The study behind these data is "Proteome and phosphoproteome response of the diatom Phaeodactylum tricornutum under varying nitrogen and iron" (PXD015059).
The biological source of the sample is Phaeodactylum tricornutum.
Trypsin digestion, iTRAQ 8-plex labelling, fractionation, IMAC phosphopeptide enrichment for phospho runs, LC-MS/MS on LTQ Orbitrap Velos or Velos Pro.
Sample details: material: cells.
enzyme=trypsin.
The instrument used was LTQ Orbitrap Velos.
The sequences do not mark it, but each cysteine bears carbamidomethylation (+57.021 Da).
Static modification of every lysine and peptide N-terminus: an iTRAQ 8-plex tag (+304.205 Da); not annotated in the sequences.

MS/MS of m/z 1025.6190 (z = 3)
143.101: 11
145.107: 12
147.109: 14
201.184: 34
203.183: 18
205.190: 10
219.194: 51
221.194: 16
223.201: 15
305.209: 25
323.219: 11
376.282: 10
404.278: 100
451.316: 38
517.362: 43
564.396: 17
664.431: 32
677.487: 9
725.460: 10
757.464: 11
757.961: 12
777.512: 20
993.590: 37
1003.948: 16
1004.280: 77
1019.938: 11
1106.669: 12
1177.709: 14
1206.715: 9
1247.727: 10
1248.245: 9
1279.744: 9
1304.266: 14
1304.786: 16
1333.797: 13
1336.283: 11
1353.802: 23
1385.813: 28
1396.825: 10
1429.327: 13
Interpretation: VLFLTDIAGVLDKEM(+15.99)QLLK (0.99)
Mods: oxidation on M15; Elemental formula: C120[13C]21H240N31[15N]3O38S; Precursor mass error: +4.0 ppm; Intensity explained: 61%; Bond coverage: 12 of 18; From protein: acetylglutamate kinase (PTTT1_LOCUS5746, A0A8J9S0A4); Species: Phaeodactylum tricornutum
Ion assignments: tag ion 305.209, a(1) 376.282, b(1) 404.278, y(1) 451.316, b(2) 517.362, y(2) 564.396, b(3) 664.431, y(3) 677.487, y(7)-CH4SO++ 725.460, y(7)++ 757.464, y(7)++ isotope 757.961, b(4) 777.512, b(6) 993.590, precursor-CH4SO+++ 1004.280, precursor-NH3+++ 1019.938, b(7) 1106.669, b(8) 1177.709, y(17)-CH4SO++ 1247.727, y(17)++ 1279.744, b(10) 1333.797, y(18)++ 1336.283